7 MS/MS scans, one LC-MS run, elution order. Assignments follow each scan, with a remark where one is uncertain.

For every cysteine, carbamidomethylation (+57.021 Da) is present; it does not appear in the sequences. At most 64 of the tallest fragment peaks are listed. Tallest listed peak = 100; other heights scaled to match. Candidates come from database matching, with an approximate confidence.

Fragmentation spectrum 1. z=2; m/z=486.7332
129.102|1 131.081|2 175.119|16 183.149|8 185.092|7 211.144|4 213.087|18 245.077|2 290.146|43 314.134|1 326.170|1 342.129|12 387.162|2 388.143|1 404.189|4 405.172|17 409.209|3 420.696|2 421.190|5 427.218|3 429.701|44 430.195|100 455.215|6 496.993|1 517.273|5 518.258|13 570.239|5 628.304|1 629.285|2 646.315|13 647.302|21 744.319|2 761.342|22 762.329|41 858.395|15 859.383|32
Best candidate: IPDEIN[+0.9840]DR [almost certain, 99%]
Calculated mass: 971.4560 Da
Source protein: Programmed cell death protein 10 (PDCD10, Q9BUL8)
Position in protein: 117-124
Ion assignments:
| m/z | ion |
|---|---|
| 430.20 | y7^2 |
| 290.15 | y2 |
| 762.33 | y6 |
| 859.38 | y7 |
| 647.30 | y5 |
| 213.09 | PD internal |
| 405.17 | y3 |
| 175.12 | y1 |
| 518.26 | y4 |
| 342.13 | PDE internal |
| 183.15 | a2 |
| 185.09 | PD-CO internal |
| 455.22 | b4 |
| 421.19 | y7-H2O^2 |
| 570.24 | PDEIN[+0.9840] internal |
| 211.14 | b2 |
| 427.22 | a4 |
| 629.29 | y5-H2O |
| 245.08 | DE internal |
| 387.16 | y3-H2O |
| 744.32 | y6-H2O |
| 326.17 | b3 |
| 388.14 | y3-NH3 |

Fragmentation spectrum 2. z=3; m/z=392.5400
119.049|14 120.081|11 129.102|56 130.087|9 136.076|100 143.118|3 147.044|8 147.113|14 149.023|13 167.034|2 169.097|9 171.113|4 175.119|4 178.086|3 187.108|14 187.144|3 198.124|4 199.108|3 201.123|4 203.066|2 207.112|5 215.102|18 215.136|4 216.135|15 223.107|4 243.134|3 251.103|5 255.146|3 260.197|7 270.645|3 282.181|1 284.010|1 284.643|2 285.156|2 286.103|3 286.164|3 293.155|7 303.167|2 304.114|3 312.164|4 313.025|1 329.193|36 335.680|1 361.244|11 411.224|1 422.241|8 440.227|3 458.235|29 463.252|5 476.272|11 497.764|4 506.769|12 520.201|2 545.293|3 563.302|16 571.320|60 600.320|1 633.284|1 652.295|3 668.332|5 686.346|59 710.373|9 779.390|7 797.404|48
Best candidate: YSKSFSDTLK [highly likely, 90%]
Calculated mass: 1174.5870 Da
Source protein: Programmed cell death protein 10 (PDCD10, Q9BUL8)
Position in protein: 170-179
Ion assignments:
| m/z | ion |
|---|---|
| 136.08 | imm. Y |
| 129.10 | y1-H2O |
| 797.40 | y7 |
| 563.30 | y5 |
| 147.11 | y1 |
| 506.77 | y9^2 |
| 476.27 | y4 |
| 120.08 | imm. F |
| 361.24 | y3 |
| 130.09 | y1-NH3 |
| 710.37 | y6 |
| 779.39 | y7-H2O |
| 260.20 | y2 |
| 463.25 | y8^2 |
| 251.10 | b2 |
| 497.76 | y9-H2O^2 |
| 223.11 | a2 |
| 304.11 | SDT internal |
| 545.29 | y5-H2O |
| 286.10 | SDT-H2O internal |
| 303.17 | SKS internal |
| 285.16 | SKS-H2O internal |

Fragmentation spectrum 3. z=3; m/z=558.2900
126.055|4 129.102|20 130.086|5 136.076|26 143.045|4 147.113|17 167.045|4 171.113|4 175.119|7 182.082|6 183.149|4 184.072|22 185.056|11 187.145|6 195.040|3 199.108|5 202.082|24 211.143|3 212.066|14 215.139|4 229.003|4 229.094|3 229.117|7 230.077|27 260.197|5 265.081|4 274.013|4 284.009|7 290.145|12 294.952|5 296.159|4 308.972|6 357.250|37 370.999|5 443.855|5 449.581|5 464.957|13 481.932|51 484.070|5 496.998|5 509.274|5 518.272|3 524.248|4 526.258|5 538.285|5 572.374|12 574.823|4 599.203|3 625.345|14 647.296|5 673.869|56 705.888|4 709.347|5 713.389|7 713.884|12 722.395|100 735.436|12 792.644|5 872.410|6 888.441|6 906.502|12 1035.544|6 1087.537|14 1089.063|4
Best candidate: N[+0.9840]NPPTLEGNYSKPLK [about even, 60%]; or NN[+0.9840]PPTLEGNYSKPLK [less likely, 35%]
Source protein: Serine/threonine-protein kinase 24 (STK24, Q9Y6E0)
Position in protein: 246-260
Ion assignments for the first candidate:
| m/z | ion |
|---|---|
| 722.40 | y13^2 |
| 673.87 | y12^2 |
| 481.93 | y13^3 |
| 357.25 | y3 |
| 230.08 | b2 |
| 136.08 | imm. Y |
| 202.08 | a2 |
| 129.10 | y1-H2O |
| 147.11 | y1 |
| 212.07 | b2-H2O |
| 625.35 | y11^2 |
| 572.37 | y5 |
| 713.88 | y13-NH3^2 |
| 906.50 | y8 |
| 735.44 | y6 |
| 713.39 | y13-H2O^2 |
| 1035.54 | y9 |
| 187.15 | TL-CO internal |
| 199.11 | PT internal |
| 538.29 | PPTLE internal |
| 509.27 | y9-H2O^2 |
| 449.58 | y12^3 |
| 130.09 | y1-NH3 |
| 260.20 | y2 |
| 171.11 | PT-CO internal |
| 574.82 | y10^2 |
| 183.15 | PL-CO internal |
| 215.14 | TL internal |
| 296.16 | PPT internal |
| 518.27 | y9^2 |
| 211.14 | PL internal |

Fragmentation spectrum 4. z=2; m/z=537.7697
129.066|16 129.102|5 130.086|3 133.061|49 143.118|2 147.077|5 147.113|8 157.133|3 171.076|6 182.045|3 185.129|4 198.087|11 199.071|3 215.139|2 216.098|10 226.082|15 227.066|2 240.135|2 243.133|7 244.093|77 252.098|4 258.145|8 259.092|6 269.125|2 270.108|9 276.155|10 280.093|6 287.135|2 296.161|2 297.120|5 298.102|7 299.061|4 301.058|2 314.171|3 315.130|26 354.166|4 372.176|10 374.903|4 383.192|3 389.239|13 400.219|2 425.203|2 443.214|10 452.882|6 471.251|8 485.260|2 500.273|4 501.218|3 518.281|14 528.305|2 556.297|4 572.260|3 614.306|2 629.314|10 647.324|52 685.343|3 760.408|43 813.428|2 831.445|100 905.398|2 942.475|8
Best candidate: N[+0.9840]QAIEELEK [highly likely, 85%]; or NQ[+0.9840]AIEELEK [less likely, 15%]
Calculated mass: 1073.5241 Da
Source protein: Serine/threonine-protein kinase 26 (STK26, Q9P289)
Position in protein: 375-383
Ion assignments for the first candidate:
| m/z | ion |
|---|---|
| 831.45 | y7 |
| 244.09 | b2 |
| 647.32 | y5 |
| 760.41 | y6 |
| 315.13 | b3 |
| 226.08 | b2-H2O |
| 518.28 | y4 |
| 389.24 | y3 |
| 216.10 | a2 |
| 276.16 | y2 |
| 372.18 | IEE internal |
| 629.31 | y5-H2O |
| 443.21 | AIEE internal |
| 471.25 | y8-H2O^2 |
| 258.15 | y2-H2O |
| 147.11 | y1 |
| 942.48 | y8-NH3 |
| 298.10 | b3-NH3 |
| 243.13 | IE internal |
| 259.09 | EE internal |
| 297.12 | b3-H2O |
| 129.10 | y1-H2O |
| 500.27 | y4-H2O |
| 354.17 | IEE-H2O internal |
| 185.13 | AI internal |
| 157.13 | AI-CO internal |
| 130.09 | y1-NH3 |
| 314.17 | AIE internal |
| 501.22 | EELE internal |
| 227.07 | b2-NH3 |
| 215.14 | IE-CO internal |
| 485.26 | IEEL internal |
| 813.43 | y7-H2O |
| 296.16 | AIE-H2O internal |
| 287.14 | a3 |

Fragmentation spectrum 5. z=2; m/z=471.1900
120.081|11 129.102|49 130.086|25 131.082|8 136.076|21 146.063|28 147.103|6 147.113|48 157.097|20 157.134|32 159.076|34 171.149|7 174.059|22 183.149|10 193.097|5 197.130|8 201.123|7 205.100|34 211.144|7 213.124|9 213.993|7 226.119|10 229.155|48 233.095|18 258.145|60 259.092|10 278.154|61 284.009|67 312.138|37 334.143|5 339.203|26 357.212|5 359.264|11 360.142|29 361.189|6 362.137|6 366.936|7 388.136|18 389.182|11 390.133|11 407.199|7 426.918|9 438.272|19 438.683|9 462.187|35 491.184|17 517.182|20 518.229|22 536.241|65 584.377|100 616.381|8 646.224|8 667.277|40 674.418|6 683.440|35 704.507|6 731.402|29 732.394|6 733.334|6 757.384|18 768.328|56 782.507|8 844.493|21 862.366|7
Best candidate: [+42.0106]-MTMEEMK [highly likely, 90%]
Calculated mass: 940.3704 Da
Source protein: Programmed cell death protein 10 (PDCD10, Q9BUL8)
Position in protein: 3-9
Ion assignments:
| m/z | ion |
|---|---|
| 536.24 | y4 |
| 278.15 | y2 |
| 768.33 | y6 |
| 129.10 | y1-H2O |
| 147.11 | y1 |
| 667.28 | y5 |
| 462.19 | prec-H2O^2 |
| 146.06 | a1 |
| 130.09 | y1-NH3 |
| 174.06 | b1 |
| 518.23 | y4-H2O |
| 517.18 | b4-H2O |
| 388.14 | b3-H2O |
| 491.18 | TMEE internal |
| 390.13 | MEE internal |
| 389.18 | y3-H2O |
| 646.22 | b5-H2O |
| 407.20 | y3 |
| 362.14 | TME internal |
| 334.14 | y5^2 |

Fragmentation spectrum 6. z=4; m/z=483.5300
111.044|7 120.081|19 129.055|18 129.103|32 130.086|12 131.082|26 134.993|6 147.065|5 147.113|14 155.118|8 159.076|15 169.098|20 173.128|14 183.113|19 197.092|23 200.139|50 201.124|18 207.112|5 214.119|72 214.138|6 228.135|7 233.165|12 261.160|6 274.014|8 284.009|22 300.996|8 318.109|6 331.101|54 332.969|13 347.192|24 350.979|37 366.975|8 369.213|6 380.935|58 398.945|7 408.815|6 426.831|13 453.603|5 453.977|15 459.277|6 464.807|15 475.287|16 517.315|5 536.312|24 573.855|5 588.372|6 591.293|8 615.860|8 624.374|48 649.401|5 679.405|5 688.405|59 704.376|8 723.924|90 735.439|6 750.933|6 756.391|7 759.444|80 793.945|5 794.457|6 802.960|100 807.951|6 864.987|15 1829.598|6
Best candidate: VNLSAAQTLRAAFIKAEK [highly likely, 90%]
Calculated mass: 1930.1000 Da
Source protein: Programmed cell death protein 10 (PDCD10, Q9BUL8)
Position in protein: 36-53
Ion assignments:
| m/z | ion |
|---|---|
| 802.96 | y15^2 |
| 723.92 | y13^2 |
| 759.44 | y14^2 |
| 214.12 | b2 |
| 688.41 | y12^2 |
| 200.14 | KA internal |
| 624.37 | y11^2 |
| 129.10 | y1-H2O |
| 131.08 | SA-CO internal |
| 347.19 | y3 |
| 197.09 | b2-NH3 |
| 120.08 | imm. F |
| 183.11 | LS-H2O internal |
| 201.12 | LS internal |
| 475.29 | y4 |
| 159.08 | SA internal |
| 173.13 | LS-CO internal |
| 147.11 | y1 |
| 233.17 | FI-CO internal |
| 130.09 | y1-NH3 |
| 615.86 | y11-NH3^2 |
| 228.14 | NL internal |
| 735.44 | y6 |
| 459.28 | y12^3 |
| 588.37 | y5 |
| 261.16 | FI internal |
| 750.93 | y14-NH3^2 |
| 517.32 | y9^2 |
| 679.41 | y12-H2O^2 |
| 573.86 | y10^2 |

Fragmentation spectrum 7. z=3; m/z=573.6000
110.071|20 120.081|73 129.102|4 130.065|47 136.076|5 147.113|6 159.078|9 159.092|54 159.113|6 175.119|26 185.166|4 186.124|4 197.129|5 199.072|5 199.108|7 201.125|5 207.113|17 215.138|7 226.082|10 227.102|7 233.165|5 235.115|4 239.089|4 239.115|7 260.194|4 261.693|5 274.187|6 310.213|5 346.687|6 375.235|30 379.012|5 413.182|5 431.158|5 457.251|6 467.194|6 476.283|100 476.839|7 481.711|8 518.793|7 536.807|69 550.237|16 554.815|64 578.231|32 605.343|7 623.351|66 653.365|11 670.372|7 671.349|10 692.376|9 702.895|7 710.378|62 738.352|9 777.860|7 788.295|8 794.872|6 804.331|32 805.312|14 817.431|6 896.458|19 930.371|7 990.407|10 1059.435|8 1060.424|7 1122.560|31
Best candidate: ENNTHPEWSFTTVR isolated at M+1 [highly likely, 85%]; or something else [less likely, 15%]
Calculated mass: 1716.7856 Da
Source protein: Serine/threonine-protein kinase 26 (STK26, Q9P289)
Position in protein: 317-330
Ion assignments:
| m/z | ion |
|---|---|
| 476.28 | y4 |
| 120.08 | imm. F |
| 623.35 | y5 |
| 710.38 | y6 |
| 159.09 | imm. W |
| 804.33 | b7-H2O |
| 578.23 | b5-H2O |
| 1122.56 | y9 |
| 375.24 | y3 |
| 175.12 | y1 |
| 110.07 | imm. H |
| 896.46 | y7 |
| 550.24 | HPEW internal |
| 805.31 | b7-NH3 |
| 990.41 | b8-H2O |
| 226.08 | b2-H2O |
| 692.38 | y6-H2O |
| 227.10 | PE internal |
| 605.34 | y5-H2O |
| 199.11 | PE-CO internal |
| 239.12 | TH internal |
| 794.87 | y13^2 |
| 346.69 | y6-H2O^2 |
| 274.19 | y2 |
| 413.18 | PEW internal |
| 201.13 | TV internal |

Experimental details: The sample derives from Homo sapiens. Digest: trypsin. Fragmented by HCD.